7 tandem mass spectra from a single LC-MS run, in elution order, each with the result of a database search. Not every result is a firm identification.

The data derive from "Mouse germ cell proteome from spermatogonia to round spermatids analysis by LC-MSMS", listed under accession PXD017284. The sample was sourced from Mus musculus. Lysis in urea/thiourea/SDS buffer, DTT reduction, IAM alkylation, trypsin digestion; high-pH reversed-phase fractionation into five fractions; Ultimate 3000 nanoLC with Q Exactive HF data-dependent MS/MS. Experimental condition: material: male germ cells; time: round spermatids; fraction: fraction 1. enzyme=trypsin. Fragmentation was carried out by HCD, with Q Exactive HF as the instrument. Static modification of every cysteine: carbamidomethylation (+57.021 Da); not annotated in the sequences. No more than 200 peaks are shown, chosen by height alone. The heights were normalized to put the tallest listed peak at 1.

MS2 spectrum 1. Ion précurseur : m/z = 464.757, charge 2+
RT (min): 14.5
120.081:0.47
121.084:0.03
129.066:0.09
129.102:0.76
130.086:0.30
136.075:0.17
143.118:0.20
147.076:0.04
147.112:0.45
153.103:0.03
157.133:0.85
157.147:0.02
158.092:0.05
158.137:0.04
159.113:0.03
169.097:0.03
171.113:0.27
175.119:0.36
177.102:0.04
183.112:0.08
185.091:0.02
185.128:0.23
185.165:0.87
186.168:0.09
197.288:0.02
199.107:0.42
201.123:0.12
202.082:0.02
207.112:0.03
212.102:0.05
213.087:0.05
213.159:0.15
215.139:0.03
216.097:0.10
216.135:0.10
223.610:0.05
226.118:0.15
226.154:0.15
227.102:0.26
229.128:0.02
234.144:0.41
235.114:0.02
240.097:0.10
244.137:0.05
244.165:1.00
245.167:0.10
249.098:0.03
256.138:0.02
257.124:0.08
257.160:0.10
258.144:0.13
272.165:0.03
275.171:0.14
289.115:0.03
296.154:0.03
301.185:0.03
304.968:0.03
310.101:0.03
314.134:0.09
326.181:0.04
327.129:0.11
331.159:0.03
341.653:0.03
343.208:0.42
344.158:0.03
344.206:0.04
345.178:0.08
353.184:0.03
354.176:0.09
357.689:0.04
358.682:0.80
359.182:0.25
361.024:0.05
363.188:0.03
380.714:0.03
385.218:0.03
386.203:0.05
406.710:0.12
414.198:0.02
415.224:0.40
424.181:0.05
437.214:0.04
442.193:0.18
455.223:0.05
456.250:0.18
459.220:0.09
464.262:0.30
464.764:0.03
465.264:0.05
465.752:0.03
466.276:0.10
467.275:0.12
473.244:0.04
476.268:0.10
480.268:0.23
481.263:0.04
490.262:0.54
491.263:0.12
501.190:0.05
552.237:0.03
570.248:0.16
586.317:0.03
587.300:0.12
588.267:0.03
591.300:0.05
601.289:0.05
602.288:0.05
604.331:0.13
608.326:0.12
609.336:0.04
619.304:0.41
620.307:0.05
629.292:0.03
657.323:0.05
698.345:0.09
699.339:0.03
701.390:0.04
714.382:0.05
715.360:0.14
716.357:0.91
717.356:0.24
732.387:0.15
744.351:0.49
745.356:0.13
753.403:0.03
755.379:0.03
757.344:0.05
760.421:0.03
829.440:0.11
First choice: VLPESQQK
P(correct): 99%
Other candidates: nothing close
Chemical formula: C40H69N11O14; Monoisotopic mass: 927.5025 Da; Explained intensity: 41%; Neutral mass: 927.499 Da
Fragment annotation:
129.102 y1-H2O
130.086 y1-NH3
147.112 y1
185.165 a2
186.168 a2 13C
213.159 b2
257.160 y2-H2O
258.144 y2-NH3
275.171 y2
314.134 internal PES
344.158 internal SQQ
358.682 y6(2+)
359.182 y6(2+) 13C
385.218 y3-H2O
386.203 y3-NH3
406.710 y7-NH3(2+)
415.224 y7(2+)
442.193 internal PESQ
490.262 y4
491.263 y4 13C
570.248 internal PESQQ
601.289 y5-H2O
619.304 y5
620.307 y5 13C
698.345 y6-H2O
716.357 y6
717.356 y6 13C
829.440 y7

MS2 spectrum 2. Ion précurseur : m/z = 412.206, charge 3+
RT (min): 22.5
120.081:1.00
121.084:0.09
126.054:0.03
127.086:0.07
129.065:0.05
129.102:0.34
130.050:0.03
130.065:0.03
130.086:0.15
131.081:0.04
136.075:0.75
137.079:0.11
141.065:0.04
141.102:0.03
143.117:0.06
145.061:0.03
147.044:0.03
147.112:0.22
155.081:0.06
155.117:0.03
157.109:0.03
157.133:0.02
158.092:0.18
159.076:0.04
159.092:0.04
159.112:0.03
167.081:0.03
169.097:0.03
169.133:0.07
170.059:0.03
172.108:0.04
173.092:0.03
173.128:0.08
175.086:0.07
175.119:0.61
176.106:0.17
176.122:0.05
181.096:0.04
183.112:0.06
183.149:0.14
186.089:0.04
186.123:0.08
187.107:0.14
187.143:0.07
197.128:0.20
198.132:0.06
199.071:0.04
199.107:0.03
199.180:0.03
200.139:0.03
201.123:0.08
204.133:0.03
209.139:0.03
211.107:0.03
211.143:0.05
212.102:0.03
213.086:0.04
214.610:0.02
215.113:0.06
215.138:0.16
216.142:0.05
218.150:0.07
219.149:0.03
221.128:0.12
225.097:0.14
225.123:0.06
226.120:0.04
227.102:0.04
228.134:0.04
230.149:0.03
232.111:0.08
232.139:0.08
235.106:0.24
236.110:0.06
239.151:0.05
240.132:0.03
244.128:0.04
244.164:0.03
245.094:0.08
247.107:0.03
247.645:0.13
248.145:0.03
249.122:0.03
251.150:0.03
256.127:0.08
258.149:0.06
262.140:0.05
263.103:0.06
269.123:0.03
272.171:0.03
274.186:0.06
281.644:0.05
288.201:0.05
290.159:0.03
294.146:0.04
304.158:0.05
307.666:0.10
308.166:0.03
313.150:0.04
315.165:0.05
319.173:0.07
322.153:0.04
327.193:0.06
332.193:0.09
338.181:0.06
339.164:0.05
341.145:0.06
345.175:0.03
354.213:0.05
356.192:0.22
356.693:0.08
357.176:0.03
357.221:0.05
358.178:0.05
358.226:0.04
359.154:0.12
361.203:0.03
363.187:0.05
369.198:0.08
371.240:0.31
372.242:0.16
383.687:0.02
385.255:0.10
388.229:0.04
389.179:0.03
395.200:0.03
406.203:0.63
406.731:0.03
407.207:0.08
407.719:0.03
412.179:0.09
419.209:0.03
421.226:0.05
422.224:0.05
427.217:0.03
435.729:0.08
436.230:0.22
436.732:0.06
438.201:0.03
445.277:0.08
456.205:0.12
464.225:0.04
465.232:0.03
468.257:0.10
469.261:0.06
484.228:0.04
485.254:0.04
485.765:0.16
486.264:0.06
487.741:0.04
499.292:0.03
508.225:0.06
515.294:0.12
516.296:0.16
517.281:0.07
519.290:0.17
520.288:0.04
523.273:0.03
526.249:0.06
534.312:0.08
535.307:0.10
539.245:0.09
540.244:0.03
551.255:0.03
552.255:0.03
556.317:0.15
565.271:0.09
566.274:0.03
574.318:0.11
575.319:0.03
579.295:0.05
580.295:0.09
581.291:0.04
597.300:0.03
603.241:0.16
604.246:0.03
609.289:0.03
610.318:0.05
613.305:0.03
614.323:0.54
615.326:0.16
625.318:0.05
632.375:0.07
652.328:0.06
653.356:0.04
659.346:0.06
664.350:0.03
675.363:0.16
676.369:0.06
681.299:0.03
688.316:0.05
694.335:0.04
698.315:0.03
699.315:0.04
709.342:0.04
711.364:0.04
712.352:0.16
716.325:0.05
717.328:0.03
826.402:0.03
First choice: KDDPM(ox)LLSSGR
P(correct): 99%
Other candidates: nothing close
Chemical formula: C50H87N15O19S; Monoisotopic mass: 1233.6023 Da; Explained intensity: 19%; Protein match: Protein-L-isoaspartate(D-aspartate) O-methyltransferase (Pcmt1, P23506); Protein positions: 125-135; Neutral mass: 1233.596 Da
Fragment annotation:
157.109 y1-H2O
158.092 y1-NH3
175.119 y1
176.122 y1 13C
215.113 y2-NH3
226.120 b2-H2O
227.102 b2-NH3
232.139 y2
244.128 b2
319.173 y3
341.145 b3-H2O
359.154 b3
389.179 y4-NH3
406.203 y4
407.207 y4 13C
438.201 b4-H2O
456.205 b4
519.290 y5
520.288 y5 13C
539.245 b5-CH4SO
540.244 b5-CH4SO 13C
603.241 b5
604.246 b5 13C
632.375 y6
652.328 b6-CH4SO
698.315 b6-H2O
716.325 b6
717.328 b6 13C

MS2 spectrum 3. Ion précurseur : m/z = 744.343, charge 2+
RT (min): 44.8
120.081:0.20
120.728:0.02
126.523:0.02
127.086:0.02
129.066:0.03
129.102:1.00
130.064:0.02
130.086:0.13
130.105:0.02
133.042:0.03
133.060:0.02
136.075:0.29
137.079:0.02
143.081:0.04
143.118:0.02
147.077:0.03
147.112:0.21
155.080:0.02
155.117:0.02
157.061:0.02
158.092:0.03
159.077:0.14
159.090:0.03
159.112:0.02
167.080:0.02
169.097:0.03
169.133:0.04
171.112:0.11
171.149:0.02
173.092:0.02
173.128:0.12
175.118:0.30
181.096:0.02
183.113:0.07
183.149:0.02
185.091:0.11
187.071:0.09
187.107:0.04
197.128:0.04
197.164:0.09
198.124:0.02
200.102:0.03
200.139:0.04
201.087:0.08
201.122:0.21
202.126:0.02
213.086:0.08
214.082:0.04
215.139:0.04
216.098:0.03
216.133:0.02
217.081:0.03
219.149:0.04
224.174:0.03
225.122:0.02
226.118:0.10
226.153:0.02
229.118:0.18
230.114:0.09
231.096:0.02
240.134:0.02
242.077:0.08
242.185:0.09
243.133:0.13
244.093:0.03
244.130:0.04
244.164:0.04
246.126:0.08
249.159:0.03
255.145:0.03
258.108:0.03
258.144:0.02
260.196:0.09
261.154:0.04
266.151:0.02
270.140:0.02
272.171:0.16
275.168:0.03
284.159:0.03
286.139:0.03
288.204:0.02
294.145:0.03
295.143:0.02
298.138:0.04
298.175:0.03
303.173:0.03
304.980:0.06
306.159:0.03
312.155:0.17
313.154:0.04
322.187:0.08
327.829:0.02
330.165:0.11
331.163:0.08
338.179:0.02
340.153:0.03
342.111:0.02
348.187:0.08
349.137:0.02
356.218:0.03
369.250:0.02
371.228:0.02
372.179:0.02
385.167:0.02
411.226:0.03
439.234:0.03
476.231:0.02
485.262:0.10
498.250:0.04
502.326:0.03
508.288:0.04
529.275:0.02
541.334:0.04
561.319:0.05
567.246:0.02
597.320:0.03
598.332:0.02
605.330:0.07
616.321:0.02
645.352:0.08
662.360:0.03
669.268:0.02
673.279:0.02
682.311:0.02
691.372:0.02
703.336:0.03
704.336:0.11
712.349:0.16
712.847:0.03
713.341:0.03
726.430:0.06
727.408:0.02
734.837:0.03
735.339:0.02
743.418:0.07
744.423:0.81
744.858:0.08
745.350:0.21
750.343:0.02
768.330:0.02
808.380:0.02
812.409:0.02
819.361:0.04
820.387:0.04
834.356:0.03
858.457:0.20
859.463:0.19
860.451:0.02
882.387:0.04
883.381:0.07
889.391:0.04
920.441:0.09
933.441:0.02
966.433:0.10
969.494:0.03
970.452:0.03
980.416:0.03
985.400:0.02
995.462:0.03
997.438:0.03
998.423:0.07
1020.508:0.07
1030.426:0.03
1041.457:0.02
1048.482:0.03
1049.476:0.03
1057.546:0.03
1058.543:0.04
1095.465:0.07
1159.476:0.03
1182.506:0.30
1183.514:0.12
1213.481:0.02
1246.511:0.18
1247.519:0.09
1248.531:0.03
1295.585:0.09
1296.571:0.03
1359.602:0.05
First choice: KLSEFDVEM(ox)SMR
P(correct): 55%
Other candidates: KLSEFDVEMSM(ox)R (confidence 30%)
Positional isomers that this scan does not fully resolve.
Protein match: Thimet oligopeptidase (Thop1, Q8C1A5); Protein positions: 104-115; Neutral mass: 1486.671 Da
Fragment annotation (top candidate):
120.081 immonium F
158.092 y1-NH3
175.118 y1
224.174 b2-H2O
242.185 b2
306.159 y2
476.231 y4-CH4SO
605.330 b5
669.268 y5
703.336 b6-NH3
704.336 y6-CH4SO
712.349 precursor-CH4SO(2+)
712.847 precursor-CH4SO(2+) 13C
768.330 y6
819.361 y7-CH4SO
883.381 y7
966.433 y8-CH4SO
1030.426 y8
1159.476 y9
1182.506 y10-CH4SO
1183.514 y10-CH4SO 13C
1246.511 y10
1247.519 y10 13C
1248.531 y10 13C2
1295.585 b11-H2O
1296.571 b11-NH3
1359.602 y11

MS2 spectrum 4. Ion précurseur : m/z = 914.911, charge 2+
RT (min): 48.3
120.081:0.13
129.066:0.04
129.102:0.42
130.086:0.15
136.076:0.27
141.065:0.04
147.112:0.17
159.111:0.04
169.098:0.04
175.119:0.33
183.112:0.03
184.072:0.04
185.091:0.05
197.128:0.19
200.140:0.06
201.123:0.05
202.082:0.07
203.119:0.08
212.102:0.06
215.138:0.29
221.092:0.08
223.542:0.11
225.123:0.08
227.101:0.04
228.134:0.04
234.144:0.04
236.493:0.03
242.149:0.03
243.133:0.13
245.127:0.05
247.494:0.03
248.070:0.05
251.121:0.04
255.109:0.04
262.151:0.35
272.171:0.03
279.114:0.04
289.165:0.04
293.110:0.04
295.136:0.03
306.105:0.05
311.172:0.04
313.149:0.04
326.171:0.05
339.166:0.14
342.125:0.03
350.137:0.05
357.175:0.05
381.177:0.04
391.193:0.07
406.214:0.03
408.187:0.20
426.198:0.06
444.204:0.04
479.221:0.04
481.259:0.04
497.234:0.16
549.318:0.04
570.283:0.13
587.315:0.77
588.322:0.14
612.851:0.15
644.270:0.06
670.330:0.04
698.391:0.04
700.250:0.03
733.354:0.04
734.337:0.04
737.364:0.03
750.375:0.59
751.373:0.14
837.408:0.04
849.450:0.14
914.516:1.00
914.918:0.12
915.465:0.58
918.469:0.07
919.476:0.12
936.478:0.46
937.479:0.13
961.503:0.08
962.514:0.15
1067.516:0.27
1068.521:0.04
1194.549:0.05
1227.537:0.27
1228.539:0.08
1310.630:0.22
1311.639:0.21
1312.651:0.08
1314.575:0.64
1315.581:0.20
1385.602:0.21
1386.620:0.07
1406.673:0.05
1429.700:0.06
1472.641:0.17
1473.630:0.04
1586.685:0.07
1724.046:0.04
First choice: EINSASCMSVYPVESR
P(correct): 99%
Other candidates: nothing close
Chemical formula: C75H121N21O28S2; Monoisotopic mass: 1827.8131 Da; Explained intensity: 55%; Protein match: Protein TASOR 2 (Tasor2, Q5DTT3); Protein positions: 1330-1345; Neutral mass: 1827.807 Da
Fragment annotation:
136.076 immonium Y
175.119 y1
184.072 internal NS-H2O
197.128 internal PV
200.140 internal IN-CO
202.082 internal NS
215.138 a2
225.123 b2-H2O
228.134 internal IN
243.133 b2
245.127 y2-NH3
248.070 internal SC
262.151 y2
326.171 internal PVE
339.166 b3-H2O
357.175 b3
391.193 y3
426.198 b4-H2O
444.204 b4
497.234 b5-H2O
570.283 y5-NH3
587.315 y5
588.322 y5 13C
733.354 y6-NH3
750.375 y6
751.373 y6 13C
849.450 y7
918.469 y8-H2O
936.478 y8
937.479 y8 13C
1067.516 y9
1068.521 y9 13C
1227.537 y10
1228.539 y10 13C
1314.575 y11
1315.581 y11 13C
1385.602 y12
1472.641 y13
1586.685 y14

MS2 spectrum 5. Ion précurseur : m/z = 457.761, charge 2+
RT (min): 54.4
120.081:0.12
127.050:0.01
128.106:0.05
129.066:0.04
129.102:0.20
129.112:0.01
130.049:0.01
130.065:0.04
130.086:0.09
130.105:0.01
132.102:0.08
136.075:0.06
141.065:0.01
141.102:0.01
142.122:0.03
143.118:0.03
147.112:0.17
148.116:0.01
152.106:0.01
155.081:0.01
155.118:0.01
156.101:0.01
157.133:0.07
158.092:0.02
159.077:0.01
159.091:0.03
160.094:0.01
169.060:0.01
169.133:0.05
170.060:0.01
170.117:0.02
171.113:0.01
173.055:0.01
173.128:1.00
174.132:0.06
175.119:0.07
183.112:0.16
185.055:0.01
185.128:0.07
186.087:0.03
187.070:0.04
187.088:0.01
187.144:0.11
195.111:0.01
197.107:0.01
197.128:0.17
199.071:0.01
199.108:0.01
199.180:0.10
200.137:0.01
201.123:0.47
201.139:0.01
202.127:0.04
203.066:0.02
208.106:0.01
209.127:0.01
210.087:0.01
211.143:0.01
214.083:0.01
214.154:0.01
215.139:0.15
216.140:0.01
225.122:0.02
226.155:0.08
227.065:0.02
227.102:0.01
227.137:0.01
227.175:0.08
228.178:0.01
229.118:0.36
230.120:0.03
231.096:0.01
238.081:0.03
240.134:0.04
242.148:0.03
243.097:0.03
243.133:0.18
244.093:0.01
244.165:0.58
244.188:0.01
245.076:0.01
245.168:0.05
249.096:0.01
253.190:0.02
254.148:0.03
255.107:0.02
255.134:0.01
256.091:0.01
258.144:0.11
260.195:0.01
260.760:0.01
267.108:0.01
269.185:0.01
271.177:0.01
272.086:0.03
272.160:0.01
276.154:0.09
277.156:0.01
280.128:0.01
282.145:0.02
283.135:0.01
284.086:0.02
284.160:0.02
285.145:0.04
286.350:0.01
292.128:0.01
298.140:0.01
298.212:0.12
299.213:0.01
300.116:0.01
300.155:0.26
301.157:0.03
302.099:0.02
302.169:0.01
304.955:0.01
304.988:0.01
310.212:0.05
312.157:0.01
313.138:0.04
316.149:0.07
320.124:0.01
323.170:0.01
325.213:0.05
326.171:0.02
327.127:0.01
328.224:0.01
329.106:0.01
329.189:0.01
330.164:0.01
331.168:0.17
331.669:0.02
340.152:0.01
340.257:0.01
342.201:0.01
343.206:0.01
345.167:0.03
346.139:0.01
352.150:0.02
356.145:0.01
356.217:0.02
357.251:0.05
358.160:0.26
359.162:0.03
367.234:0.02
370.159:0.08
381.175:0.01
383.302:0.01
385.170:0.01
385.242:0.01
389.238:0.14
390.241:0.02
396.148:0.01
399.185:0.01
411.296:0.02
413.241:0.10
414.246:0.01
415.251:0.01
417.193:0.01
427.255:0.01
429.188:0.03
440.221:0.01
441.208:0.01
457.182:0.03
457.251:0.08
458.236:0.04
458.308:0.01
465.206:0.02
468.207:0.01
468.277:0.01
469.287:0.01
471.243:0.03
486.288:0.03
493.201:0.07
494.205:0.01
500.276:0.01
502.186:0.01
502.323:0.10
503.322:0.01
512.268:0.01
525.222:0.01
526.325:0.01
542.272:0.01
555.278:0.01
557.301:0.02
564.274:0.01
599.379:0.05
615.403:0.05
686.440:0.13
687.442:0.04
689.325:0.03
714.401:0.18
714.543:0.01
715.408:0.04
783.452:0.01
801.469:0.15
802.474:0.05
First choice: SLDIEIPK
P(correct): 99%
Other candidates: nothing close
Chemical formula: C41H71N9O14; Monoisotopic mass: 913.5120 Da; Explained intensity: 40%; Protein match: Protein arginine N-methyltransferase 9 (Prmt9, Q3U3W5); Protein positions: 236-243; Neutral mass: 913.507 Da
Fragment annotation:
129.102 y1-H2O
130.086 y1-NH3
147.112 y1
148.116 y1 13C
173.128 a2
174.132 a2 13C
183.112 b2-H2O
201.123 b2
202.127 b2 13C
226.155 y2-H2O
227.137 y2-NH3
244.165 y2
245.168 y2 13C
298.140 b3-H2O
316.149 b3
340.152 internal DIE-H2O
342.201 internal LDI
356.217 internal IEI
357.251 y3
358.160 internal DIE
359.162 internal DIE 13C
468.277 y4-H2O
471.243 internal LDIE
486.288 y4
599.379 y5
714.401 y6
715.408 y6 13C

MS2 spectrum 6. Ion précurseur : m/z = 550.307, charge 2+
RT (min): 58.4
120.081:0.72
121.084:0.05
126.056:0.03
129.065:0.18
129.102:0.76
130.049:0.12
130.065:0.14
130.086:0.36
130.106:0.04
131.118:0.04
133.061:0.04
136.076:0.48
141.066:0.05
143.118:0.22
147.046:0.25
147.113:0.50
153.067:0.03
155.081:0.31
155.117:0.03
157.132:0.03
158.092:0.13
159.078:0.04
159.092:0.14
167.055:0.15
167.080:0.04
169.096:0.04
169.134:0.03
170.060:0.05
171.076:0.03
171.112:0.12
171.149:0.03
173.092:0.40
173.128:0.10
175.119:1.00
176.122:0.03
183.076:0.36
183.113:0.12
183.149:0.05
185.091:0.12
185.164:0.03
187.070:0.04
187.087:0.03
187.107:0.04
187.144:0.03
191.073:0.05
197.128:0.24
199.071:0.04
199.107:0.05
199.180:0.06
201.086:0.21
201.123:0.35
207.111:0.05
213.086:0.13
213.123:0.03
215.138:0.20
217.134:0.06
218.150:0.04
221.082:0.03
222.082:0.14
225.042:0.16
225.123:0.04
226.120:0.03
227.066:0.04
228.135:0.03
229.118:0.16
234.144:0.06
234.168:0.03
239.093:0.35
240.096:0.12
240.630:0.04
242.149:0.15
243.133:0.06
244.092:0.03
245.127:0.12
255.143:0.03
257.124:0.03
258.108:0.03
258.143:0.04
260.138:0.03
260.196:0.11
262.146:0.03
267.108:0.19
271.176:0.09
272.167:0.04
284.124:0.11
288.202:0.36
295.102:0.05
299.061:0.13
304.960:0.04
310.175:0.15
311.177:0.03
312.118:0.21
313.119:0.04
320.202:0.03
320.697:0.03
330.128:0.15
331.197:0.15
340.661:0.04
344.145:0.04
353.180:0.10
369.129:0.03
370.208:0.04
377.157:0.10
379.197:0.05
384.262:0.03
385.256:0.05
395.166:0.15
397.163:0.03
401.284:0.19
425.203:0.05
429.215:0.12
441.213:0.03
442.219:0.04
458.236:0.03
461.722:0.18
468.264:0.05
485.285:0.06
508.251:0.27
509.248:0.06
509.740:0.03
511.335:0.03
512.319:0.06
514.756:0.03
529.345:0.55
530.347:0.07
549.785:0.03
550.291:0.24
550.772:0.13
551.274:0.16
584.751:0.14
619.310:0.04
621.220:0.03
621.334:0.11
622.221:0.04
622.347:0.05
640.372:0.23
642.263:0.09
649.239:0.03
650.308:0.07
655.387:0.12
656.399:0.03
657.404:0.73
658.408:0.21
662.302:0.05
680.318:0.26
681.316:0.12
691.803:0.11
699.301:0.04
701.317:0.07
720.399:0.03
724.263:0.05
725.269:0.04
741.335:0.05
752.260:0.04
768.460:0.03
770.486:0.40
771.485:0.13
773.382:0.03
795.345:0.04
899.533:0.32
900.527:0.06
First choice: EAELQQLLR
P(correct): 99%
Other candidates: nothing close
Chemical formula: C47H82N14O16; Monoisotopic mass: 1098.6033 Da; Explained intensity: 31%; Protein match: Trichoplein keratin filament-binding protein (Tchp, Q3TVW5); Protein positions: 342-350; Neutral mass: 1098.599 Da
Fragment annotation:
158.092 y1-NH3
173.092 a2
175.119 y1
176.122 y1 13C
183.076 b2-H2O
201.086 b2
271.176 y2-NH3
288.202 y2
312.118 b3-H2O
313.119 b3-H2O 13C
330.128 b3
370.208 internal LQQ
384.262 y3-NH3
401.284 y3
425.203 b4-H2O
511.335 y4-H2O
512.319 y4-NH3
529.345 y4
530.347 y4 13C
640.372 y5-NH3
657.404 y5
658.408 y5 13C
770.486 y6
771.485 y6 13C
899.533 y7

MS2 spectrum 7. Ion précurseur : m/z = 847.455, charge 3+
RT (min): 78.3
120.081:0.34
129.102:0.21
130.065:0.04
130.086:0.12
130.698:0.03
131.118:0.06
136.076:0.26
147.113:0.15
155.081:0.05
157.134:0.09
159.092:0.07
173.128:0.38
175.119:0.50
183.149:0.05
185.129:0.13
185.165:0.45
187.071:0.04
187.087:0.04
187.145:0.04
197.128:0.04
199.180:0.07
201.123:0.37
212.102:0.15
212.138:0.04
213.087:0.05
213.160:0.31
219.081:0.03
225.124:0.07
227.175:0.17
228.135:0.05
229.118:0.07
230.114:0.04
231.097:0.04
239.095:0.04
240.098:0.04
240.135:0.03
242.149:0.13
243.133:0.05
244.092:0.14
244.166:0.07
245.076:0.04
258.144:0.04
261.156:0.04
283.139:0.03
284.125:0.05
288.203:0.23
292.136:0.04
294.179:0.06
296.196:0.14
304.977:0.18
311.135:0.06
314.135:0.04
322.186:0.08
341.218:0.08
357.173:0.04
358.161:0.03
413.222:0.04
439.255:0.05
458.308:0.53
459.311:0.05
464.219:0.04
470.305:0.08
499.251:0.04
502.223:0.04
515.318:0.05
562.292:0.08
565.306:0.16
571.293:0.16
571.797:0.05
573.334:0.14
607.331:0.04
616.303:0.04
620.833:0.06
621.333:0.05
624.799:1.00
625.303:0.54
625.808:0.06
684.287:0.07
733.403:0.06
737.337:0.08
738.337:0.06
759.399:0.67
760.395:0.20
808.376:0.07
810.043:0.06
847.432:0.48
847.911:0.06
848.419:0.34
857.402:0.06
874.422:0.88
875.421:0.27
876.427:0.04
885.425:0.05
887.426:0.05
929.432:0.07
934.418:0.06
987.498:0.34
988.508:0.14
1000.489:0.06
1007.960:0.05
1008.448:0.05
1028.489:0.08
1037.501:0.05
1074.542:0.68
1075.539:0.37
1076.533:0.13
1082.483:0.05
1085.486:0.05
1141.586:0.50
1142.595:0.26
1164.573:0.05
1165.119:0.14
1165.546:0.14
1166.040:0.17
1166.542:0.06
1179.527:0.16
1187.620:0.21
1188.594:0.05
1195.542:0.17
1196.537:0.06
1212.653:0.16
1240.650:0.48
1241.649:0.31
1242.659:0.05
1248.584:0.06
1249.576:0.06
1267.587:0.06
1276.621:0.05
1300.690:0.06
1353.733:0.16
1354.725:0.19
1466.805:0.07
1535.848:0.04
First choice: VILGEDREATGVLLSIDGEDGIIR
P(correct): 99%
Other candidates: nothing close
Chemical formula: C109H186N30O39; Monoisotopic mass: 2539.3493 Da; Explained intensity: 53%; Protein match: Transcription elongation factor SPT5 (Supt5h, O55201); Protein positions: 1037-1060; Neutral mass: 2539.343 Da
Fragment annotation:
173.128 internal LS-CO
175.119 y1
185.165 a2
187.071 internal GE
199.180 internal IL-CO
201.123 internal LS
212.102 internal ATG-H2O
213.160 b2
227.175 internal IL
229.118 internal ID
230.114 internal ATG
240.135 internal TGV-H2O
245.076 internal ED
258.144 internal TGV
288.203 y2
458.308 y4
459.311 y4 13C
562.292 b11-H2O(2+)
571.293 b11(2+)
571.797 b11(2+) 13C
573.334 y5
620.833 b12(2+)
621.333 b12(2+) 13C
759.399 y7
857.402 y8-NH3
874.422 y8
875.421 y8 13C
876.427 y8 13C2
987.498 y9
988.508 y9 13C
1074.542 y10
1075.539 y10 13C
1141.586 b11
1142.595 b11 13C
1187.620 y11
1212.653 a12
1240.650 b12
1241.649 b12 13C
1242.659 b12 13C2
1300.690 y12
1353.733 b13
1354.725 b13 13C
1466.805 b14
1535.848 b15-H2O